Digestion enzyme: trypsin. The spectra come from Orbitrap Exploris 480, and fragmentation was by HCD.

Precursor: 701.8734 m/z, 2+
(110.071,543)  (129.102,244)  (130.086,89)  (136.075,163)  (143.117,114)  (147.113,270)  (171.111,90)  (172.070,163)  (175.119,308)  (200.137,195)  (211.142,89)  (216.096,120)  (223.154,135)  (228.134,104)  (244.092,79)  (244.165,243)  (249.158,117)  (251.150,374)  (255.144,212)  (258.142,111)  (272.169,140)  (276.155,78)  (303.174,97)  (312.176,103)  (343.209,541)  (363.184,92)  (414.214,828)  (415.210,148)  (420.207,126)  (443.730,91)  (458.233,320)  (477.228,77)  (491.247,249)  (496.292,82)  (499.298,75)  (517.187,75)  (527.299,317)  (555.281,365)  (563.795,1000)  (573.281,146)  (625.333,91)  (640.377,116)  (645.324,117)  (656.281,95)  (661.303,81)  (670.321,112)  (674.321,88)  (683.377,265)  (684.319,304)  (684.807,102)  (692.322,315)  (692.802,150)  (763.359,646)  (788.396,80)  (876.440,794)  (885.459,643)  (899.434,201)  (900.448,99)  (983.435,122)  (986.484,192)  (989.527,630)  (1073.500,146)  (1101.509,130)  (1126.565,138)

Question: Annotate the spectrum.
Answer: 110.07 immonium H | 129.10 y1-H2O | 130.09 y1-NH3 | 136.08 immonium Y | 147.11 y1 | 216.10 int(SQ) | 223.15 int(HL-CO) | 249.16 a2 | 251.15 int(HL) | 258.14 y2-H2O | 276.16 y2 | 363.18 y3 | 414.21 b3 | 477.23 y4 | 499.30 a4 | 527.30 b4 | 555.28 b10-H2O²⁺ | 563.80 y10²⁺ | 640.38 b5 | 645.32 y11²⁺ | 674.32 y6-H2O | 692.32 y6 | 763.36 y7 | 876.44 y8 | 989.53 y9 | 1126.57 y10

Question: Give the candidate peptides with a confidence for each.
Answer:
  LYHLIASQNSEK | 99%

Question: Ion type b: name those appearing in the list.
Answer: b3, b4 and b5.

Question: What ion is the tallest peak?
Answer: The signal at m/z 563.795 is annotated y10²⁺: the last 10 residues (HLIASQNSEK), charge 2+.